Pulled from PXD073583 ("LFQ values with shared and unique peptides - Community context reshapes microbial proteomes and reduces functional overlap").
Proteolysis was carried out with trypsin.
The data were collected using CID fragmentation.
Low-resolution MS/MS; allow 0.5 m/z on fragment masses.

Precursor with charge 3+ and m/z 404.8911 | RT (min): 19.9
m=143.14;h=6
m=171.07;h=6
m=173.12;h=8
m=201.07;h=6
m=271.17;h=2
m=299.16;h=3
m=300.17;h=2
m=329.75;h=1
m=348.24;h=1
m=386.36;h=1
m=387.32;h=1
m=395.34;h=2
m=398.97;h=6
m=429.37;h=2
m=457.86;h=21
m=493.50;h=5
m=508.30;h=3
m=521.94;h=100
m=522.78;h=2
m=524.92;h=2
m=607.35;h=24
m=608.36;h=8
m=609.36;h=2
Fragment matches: 143.14 [a2]; 171.07 [b2]; 271.17 [a4]; 299.16 [b4]; 398.97 [precursor-H2O 3+]; 457.86 [y9 2+]; 493.50 [y10 2+]; 521.94 [y11 2+]
Match: GLGAGAKPEVGEK [probable]
Mods: none | Explained intensity: 70% | Backbone bonds with an ion: 3 of 12 | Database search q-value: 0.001 | Protein's organism: Butyrivibrio fibrisolvens | Observed mass: 1211.651 Da | Order not shown by the fragments: G1-L2, G5-K13